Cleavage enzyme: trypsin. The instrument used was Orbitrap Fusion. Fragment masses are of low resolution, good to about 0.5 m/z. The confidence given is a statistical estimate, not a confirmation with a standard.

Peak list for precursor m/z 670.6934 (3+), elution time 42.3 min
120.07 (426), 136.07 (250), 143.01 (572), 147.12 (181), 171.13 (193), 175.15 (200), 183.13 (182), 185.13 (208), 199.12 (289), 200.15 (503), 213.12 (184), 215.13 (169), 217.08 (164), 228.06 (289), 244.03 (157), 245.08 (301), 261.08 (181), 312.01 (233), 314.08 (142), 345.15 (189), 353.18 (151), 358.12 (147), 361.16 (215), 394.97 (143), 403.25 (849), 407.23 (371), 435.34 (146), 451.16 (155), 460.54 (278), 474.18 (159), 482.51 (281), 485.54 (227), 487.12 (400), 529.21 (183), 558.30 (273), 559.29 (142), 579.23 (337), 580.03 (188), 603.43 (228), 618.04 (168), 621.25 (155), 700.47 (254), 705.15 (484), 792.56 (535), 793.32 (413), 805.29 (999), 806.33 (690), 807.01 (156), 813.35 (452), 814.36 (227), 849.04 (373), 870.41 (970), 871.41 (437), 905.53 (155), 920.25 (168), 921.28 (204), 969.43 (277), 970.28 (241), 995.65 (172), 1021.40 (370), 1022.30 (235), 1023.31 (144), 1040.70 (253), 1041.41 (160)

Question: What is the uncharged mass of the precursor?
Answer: It is 2009.058 Da, since (m/z − 1.00728) × 3 gives that value.

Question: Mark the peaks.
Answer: 147.12 is y1 +K | 361.16 is y3 +LT | 474.18 is y4 +L | 603.43 is y5 +E | 813.35 is y7 +PL | 407.23 is y7++ | 870.41 is y8 +G | 969.43 is y9 +V | 1040.70 is y10 +A | 228.06 is b2 +NI | 1041.41 is b9 | 358.12 is b3-NH3 | 200.15 is a2 | 621.25 is b5-H2O or y12++ | 120.07 is immonium F | 136.07 is immonium Y | 814.36 is y7 isotope | 871.41 is y8 isotope

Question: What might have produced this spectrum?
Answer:
- NIFTYMEAAVGPLELLTK - very high, 99%

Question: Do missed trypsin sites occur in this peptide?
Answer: Zero.

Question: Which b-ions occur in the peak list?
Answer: b2 and b9.

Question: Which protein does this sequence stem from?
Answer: SD11312p (Lsm11, Q8MRZ3, Drosophila melanogaster), residues 119 to 136.